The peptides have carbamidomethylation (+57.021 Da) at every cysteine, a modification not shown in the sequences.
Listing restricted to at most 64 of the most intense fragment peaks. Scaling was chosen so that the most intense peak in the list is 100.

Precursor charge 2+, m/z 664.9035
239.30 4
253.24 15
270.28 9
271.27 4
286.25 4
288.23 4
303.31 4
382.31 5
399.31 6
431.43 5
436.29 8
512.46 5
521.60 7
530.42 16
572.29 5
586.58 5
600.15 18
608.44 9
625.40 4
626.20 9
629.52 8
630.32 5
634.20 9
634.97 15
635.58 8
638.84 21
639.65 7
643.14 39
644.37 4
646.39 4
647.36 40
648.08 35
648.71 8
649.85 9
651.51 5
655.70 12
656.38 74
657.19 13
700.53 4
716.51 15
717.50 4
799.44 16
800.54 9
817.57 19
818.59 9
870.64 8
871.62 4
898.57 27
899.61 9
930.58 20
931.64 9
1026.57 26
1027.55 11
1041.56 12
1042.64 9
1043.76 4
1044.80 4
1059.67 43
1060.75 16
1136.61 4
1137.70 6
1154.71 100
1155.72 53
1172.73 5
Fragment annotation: 303.31 -> y2, 431.43 -> y3, 530.42 -> y4, 629.52 -> y5, 716.51 -> y6, 817.57 -> y7, 930.58 -> y8, 1059.67 -> y9, 608.44 -> y10²⁺, 270.28 -> b2, 399.31 -> b3, 700.53 -> b6, 799.44 -> b7, 898.57 -> b8, 1026.57 -> b9, 1154.71 -> b10, 286.25 -> y2-NH3, 1041.56 -> y9-H2O, 253.24 -> b2-NH3, 382.31 -> b3-NH3, 1137.70 -> b10-NH3, 870.64 -> a8, 656.38 -> precursor-H2O²⁺, 717.50 -> y6 iso1, 818.59 -> y7 iso1, 899.61 -> b8 iso1, 931.64 -> y8 iso1, 1027.55 -> b9 iso1, 1060.75 -> y9 iso1, 1155.72 -> b10 iso1
Possible sequences:
1) IRELTSVVQKR - secure
Chemical formula: C57H105N19O17
Mass error: -0.9 ppm
Explained intensity: 62%
Bonds covered: 10 of 10
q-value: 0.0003
Neutral mass: 1327.792 Da
Order not fixed by the main ion series: none

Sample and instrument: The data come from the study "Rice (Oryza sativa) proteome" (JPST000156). Biological source: Oryza sativa. Conditions of this sample: material: undifferentiated cultured cells; extract: tryptic digest. Digestion of the proteins employed trypsin. The instrument in this experiment was LTQ Orbitrap. Fragments were measured at unit resolution, so match them within 0.5 m/z.